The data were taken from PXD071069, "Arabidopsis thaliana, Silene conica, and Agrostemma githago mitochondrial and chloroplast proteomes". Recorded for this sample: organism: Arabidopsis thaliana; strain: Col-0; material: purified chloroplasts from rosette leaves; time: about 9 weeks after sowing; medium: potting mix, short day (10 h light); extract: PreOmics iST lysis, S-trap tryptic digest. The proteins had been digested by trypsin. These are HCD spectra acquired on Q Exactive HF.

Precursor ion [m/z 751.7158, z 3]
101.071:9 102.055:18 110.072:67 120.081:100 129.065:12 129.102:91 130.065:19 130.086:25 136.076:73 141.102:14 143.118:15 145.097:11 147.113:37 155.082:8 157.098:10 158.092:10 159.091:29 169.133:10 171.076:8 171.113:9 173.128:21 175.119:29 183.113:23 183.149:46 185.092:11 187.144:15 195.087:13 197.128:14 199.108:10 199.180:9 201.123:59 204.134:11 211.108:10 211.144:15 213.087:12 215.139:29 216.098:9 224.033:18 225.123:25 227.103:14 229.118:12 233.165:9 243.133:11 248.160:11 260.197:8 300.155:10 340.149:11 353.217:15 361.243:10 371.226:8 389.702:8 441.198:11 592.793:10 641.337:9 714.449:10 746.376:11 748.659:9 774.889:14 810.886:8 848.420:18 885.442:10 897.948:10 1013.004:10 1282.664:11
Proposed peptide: EVETVFHEFGHALQHMLTK
Estimated confidence: 90%
Other possibilities: none found
Monoisotopic mass: 2252.1048 Da
Share of listed intensity explained: 44%
Bonds covered: 8 of 18
Residues the ladder does not order: E1-V2, E3-T4, H7-E8, F9-M16
What each peak is:
101.07	Q immonium
102.06	a_1
110.07	H immonium
120.08	F immonium
129.10	y_1-H2O
130.09	y_1-NH3
147.11	y_1
201.12	a_2
211.11	b_2-H2O
229.12	b_2
248.16	y_2
340.15	b_3-H2O
361.24	y_3
441.20	b_4-H2O
774.89	y_13^2
848.42	y_14^2
897.95	y_15^2
1013.00	y_17^2
1282.66	y_11